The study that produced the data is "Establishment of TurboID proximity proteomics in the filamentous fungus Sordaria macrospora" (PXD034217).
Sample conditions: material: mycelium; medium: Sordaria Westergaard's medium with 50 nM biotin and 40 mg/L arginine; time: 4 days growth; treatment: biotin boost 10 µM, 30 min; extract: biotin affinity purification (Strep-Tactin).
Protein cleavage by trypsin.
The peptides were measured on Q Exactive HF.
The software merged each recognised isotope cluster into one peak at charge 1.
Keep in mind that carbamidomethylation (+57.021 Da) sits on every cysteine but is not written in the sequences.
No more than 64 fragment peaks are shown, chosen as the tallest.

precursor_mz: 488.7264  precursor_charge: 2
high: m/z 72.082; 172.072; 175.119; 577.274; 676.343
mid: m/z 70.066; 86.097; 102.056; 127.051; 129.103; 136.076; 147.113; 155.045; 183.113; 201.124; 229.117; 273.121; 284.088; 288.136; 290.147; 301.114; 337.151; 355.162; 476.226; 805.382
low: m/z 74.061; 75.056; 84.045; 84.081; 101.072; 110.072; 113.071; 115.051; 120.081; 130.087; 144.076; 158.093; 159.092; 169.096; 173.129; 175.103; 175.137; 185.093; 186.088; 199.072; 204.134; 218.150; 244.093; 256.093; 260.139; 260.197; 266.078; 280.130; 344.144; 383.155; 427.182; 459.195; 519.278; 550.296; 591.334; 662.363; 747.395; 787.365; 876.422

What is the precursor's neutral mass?
A neutral mass of 975.438 Da follows from (m/z − 1.00728) × 2.

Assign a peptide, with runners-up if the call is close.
{"GNEVTWDR": 0.99}

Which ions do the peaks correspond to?
y4 577.274, b2 172.072, y1 175.119, y5 676.343, V immonium 72.082, b3 301.114, y3 476.226, b2-NH3 155.045, b3-NH3 284.088, internal VT 201.124, y6 805.382, y2 290.147, E immonium 102.056, internal VT-H2O 183.113, internal TW 288.136, internal EV 229.117, a3 273.121, internal VT-CO 173.129, E-H2O immonium 84.045, internal NE 244.093, y1-NH3 158.093, T immonium 74.061, W immonium 159.092, internal TW-CO 260.139, a2 144.076, y3-NH3 459.195, b4-NH3 383.155

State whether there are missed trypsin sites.
It has none.